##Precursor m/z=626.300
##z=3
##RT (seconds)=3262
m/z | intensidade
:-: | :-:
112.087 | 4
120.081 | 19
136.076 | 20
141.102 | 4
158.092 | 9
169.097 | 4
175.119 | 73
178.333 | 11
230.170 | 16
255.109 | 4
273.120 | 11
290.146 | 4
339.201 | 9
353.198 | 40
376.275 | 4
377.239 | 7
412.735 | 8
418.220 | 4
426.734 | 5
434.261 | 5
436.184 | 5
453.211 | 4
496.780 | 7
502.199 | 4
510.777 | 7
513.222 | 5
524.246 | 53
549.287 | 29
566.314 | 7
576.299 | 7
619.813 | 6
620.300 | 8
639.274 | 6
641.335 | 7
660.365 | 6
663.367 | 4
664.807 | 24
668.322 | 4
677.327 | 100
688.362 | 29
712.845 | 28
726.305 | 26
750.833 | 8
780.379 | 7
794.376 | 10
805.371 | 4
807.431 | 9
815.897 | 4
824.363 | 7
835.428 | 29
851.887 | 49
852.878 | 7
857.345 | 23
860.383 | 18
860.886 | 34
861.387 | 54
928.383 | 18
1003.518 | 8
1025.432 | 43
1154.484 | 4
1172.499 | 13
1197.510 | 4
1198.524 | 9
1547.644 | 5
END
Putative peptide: (+229.16)-FGDRFPAMSDAYDR
Conf.: firm
Lower-ranked matches: none
Mods: a TMT 6/10/11-plex tag on the N-terminus; Intensity explained: 77%; Bonds covered: 13 of 13; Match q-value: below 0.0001; Protein match: Purine nucleoside phosphorylase (PNP, P00491); Residues: 155-168; Organism: Homo sapiens; Order taken from the database: none
Peaks accounted for: 112.087 [imm(R-NH3)], 120.081 [imm(F)], 136.076 [imm(Y)], 141.102 [internal PA-CO], 158.092 [y1-NH3], 169.097 [internal PA], 175.119 [y1], 230.170 [whole tag], 273.120 [y2-NH3], 290.146 [y2], 353.198 [b4^2+], 377.239 [b1], 418.220 [b5-NH3^2+], 426.734 [b5^2+], 434.261 [b2], 436.184 [y3-NH3], 453.211 [y3], 502.199 [internal PAMSD], 510.777 [b7^2+], 513.222 [y9^2+], 524.246 [y4], 549.287 [b3], 576.299 [b8^2+], 619.813 [b9^2+], 620.300 [p-H2O^3+], 639.274 [y5], 664.807 [y11^2+], 668.322 [b10-H2O^2+], 677.327 [b10^2+], 688.362 [b4-NH3], 712.845 [b11^2+], 726.305 [y6], 750.833 [y13^2+], 794.376 [b12^2+], 835.428 [b5-NH3], 851.887 [b13^2+], 857.345 [y7], 928.383 [y8], 1003.518 [b7-NH3], 1025.432 [y9], 1154.484 [y10-H2O], 1172.499 [y10]

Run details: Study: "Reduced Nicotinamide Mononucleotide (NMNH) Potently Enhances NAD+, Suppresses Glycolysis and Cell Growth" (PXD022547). The specimen is from Homo sapiens. Recorded for this sample: material: cultured cells. Protease: trypsin. Acquisition: HCD on Orbitrap Fusion Lumos.